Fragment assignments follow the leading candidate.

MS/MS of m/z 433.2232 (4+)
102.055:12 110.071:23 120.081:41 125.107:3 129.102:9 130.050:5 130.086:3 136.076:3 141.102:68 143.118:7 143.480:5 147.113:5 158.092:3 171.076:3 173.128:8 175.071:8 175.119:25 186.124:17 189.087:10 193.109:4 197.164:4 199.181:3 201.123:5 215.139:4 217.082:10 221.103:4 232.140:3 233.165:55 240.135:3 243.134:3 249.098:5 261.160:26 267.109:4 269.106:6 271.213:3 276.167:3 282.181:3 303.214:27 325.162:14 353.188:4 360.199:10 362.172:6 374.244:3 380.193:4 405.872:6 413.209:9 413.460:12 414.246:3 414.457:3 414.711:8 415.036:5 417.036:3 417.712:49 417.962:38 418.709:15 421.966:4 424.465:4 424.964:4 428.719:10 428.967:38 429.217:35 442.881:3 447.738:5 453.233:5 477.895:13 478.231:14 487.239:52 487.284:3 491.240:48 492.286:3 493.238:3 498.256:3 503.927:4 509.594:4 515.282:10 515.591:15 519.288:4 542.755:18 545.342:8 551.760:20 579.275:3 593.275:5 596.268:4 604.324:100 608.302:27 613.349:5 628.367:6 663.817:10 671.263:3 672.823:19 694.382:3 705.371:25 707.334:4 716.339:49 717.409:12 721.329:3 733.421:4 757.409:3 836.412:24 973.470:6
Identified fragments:
  102.055 imm. E
  110.071 imm. H
  141.102 b2-H2O^2
  158.092 y1-NH3
  173.128 int(LS-CO)
  175.119 y1
  189.087 int(SE-CO)
  201.123 int(LS)
  215.139 int(EL-CO)
  217.082 int(SE)
  243.134 int(EL)
  249.098 int(EH-H2O)
  267.109 int(EH)
  269.106 int(HM)
  271.213 a2
  282.181 b2-NH3
  303.214 y2
  325.162 y7^3
  353.188 y5^2
  380.193 int(LEH)
  405.872 y9^3
  414.246 y3-H2O
  418.709 y6^2
  428.719 precursor-H2O^4
  428.967 precursor-NH3^4
  429.217 precursor-NH3^4+i
  447.738 b7^2
  477.895 y11^3
  478.231 y7-H2O^2
  487.239 y7^2
  487.284 a4
  498.256 b4-NH3
  515.282 b4
  515.591 y12^3
  542.755 y8-H2O^2
  545.342 y4
  551.760 y8^2
  593.275 b9^2
  608.302 y9^2
  628.367 b5
  663.817 y10-H2O^2
  672.823 y10^2
  705.371 y5
  707.334 y11-H2O^2
  716.339 y11^2
  757.409 b6
  836.412 y6
  973.470 y7
Proposed sequence: K[+57.0215]LSELEHMC[+57.0215]LEKR (75%) / [+57.0215]-KLSELEHMC[+57.0215]LEKR (10%)
The fragments leave the site open.
Protein's organism: Caenorhabditis elegans | Observed mass: 1728.864 Da

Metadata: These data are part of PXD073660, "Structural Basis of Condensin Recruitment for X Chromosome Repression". Organism of origin: Caenorhabditis elegans. Experimental condition: treatment: BS3 cross-linking; dose: 0.5 mM BS3; extract: in-gel trypsin digest of cross-linked bands. Digest: trypsin. The instrument in this experiment was Orbitrap Ascend.